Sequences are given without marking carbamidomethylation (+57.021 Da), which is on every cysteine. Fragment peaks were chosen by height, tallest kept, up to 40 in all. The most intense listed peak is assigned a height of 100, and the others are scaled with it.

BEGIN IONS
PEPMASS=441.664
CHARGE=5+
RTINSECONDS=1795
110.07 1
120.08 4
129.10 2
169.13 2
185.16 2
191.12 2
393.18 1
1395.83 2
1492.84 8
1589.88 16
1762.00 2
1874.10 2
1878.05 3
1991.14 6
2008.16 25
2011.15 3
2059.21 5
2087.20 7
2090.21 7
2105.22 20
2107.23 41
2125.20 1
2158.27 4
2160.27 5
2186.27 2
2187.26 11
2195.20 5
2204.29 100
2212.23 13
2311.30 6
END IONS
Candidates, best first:
* PVLSRPRPWRGNTLKRTAV | possible, 60%
* none of these | possible, 40%
Observed mass: 2203.284 Da
Fragment ions: 2008.16 is y17, 2107.23 is y18, 2087.20 is b18, 1878.05 is y16-NH3, 1991.14 is y17-NH3, 2090.21 is y18-NH3, 169.13 is a2, 2059.21 is a18, 2204.29 is precursor
Likely co-fragmented peptide: AFLVSNHRPPQPLKGRKVRASFH (6+, m/z 441.25): 1395.83 is y12, 1874.10 is y16, 2011.15 is y17, 2125.20 is y18, 2212.23 is y19, 2311.30 is y20

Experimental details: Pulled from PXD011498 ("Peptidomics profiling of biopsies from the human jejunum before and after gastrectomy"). Material from Homo sapiens was analysed. Conditions of this sample: material: jejunum biopsy tissue; extract: peptides, guanidine HCl homogenate, acetonitrile precipitation, HLB solid phase extraction, reduced and alkylated. Digestion protocol: none (no protease). Acquisition instrument: Q Exactive.